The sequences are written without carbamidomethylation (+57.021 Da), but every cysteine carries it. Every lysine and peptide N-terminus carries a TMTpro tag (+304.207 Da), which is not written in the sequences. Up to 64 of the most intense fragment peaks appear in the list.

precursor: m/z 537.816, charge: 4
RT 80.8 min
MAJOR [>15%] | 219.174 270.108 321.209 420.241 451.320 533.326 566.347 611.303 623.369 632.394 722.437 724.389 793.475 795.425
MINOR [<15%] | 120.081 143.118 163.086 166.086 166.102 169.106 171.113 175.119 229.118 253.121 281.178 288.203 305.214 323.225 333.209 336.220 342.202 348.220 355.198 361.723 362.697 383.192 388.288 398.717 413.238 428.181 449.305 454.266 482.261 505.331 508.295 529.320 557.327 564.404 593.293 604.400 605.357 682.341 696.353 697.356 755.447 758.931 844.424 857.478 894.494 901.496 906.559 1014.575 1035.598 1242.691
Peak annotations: y(1) = 451.320, y(2) = 566.347, y(3) = 623.369, y(4) = 722.437, y(4) 2+ = 361.723, y(5) = 793.475, y(6) = 906.559, y(7) = 1035.598, y(12) 2+ = 758.931, b(1) = 420.241, b(2) = 533.326, b(3) = 632.394, b(6) = 901.496, b(7) = 1014.575, b(9) = 1242.691, y(3)-H2O = 605.357, a(2) = 505.331, a(3) = 604.400, int AV-CO = 143.118, int AV = 171.113, int DI = 229.118, int PGD = 270.108, int IVE = 342.202, int PGDI = 383.192, int VEIA = 413.238, int PGDIV = 482.261, int PGDIVE = 611.303, whole tag = 305.214
Proposed peptides:
* DIVPGDIVEIAVGDK (prob. 0.99)
Mods: only the fixed ones
Monoisotopic mass: 2147.2335 Da
Matched intensity: 71%
Bonds covered: 12 of 14
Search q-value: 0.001
Source protein: Sarcoplasmic/endoplasmic reticulum calcium ATPase 2 (Atp2a2, O55143)
Protein positions: 144-158
Species: Mus musculus

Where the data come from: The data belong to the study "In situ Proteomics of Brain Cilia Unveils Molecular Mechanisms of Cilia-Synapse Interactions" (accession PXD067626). Origin (species): Mus musculus. Recorded for this sample: extract: streptavidin-enriched biotinylated proteins; fraction: fraction 4. The enzyme used for digestion was trypsin. The data were collected using HCD fragmentation.